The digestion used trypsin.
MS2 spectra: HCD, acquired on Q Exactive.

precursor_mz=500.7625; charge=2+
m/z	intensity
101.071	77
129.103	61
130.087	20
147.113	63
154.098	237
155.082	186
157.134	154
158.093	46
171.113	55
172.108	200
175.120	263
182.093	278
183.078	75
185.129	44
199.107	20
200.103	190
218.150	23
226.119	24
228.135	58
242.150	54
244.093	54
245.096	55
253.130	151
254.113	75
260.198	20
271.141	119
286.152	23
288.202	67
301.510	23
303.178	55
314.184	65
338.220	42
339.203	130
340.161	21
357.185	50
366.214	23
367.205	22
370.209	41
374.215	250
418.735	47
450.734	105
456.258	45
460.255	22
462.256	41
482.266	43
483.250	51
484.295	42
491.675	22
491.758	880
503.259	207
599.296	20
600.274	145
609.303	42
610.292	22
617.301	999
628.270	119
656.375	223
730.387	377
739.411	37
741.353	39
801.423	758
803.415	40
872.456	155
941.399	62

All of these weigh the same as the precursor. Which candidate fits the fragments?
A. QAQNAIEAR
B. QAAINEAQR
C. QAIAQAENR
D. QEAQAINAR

B fits best.

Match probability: 99%
Annotation: y5+ 617.301, parent-H2O++ 491.758, y7+ 801.423, y6+ 730.387, b2-H2O+ 182.093, y1+ 175.120, y3+ 374.215, y4+ 503.259, a2+ 172.108, b2+ 200.103, y8+ 872.456, int AI-CO 157.134, b3-H2O+ 253.130, y5-NH3+ 600.274, b3+ 271.141, a1+ 101.071, b2-NH3+ 183.078, b3-NH3+ 254.113, int IN 228.135, y2+ 303.178, int NE 244.093, y3-NH3+ 357.185, y1-NH3+ 158.093, int AI 185.129, b6-H2O+ 609.303, int AAIN 370.209, b4-H2O+ 366.214, y2-NH3+ 286.152, y5-H2O+ 599.296